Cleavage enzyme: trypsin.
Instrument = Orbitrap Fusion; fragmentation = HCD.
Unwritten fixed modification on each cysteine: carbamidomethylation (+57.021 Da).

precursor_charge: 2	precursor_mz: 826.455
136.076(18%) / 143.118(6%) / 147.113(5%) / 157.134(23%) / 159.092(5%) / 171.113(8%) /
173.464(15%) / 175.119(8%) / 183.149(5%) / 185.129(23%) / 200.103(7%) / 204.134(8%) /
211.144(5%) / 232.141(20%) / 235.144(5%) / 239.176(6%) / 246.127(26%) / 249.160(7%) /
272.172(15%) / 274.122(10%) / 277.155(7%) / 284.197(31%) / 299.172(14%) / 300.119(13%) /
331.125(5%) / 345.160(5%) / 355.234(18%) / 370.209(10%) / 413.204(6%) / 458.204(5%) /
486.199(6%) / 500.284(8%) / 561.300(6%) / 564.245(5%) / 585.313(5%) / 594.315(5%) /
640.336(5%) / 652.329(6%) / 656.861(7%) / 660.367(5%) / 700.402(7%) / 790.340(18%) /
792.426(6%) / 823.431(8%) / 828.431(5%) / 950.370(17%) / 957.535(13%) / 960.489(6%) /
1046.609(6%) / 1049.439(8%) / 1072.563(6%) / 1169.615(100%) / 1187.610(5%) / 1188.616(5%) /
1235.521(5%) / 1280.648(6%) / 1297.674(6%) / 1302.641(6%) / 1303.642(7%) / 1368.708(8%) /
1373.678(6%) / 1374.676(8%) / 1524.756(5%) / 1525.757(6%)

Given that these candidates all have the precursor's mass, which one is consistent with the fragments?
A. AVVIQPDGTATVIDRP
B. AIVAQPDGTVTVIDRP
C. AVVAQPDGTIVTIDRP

Option: B; peptide: AIVAQPDGTVTVIDRP. The number of matched b and y ions is 4 for A, 12 for B and 4 for C.

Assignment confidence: 99%
Explained peaks:
ion	m/z
y2	272.172
y4	500.284
y6	700.402
y9	957.535
y10	1072.563
y11	1169.615
y11 2+	585.313
y12	1297.674
y13	1368.708
b2	185.129
b3	284.197
b4	355.234
y12-NH3	1280.648
y12-H2O 2+	640.336
a2	157.134
internal VA-CO	143.118
internal VA	171.113
internal AQ	200.103
internal VAQ	299.172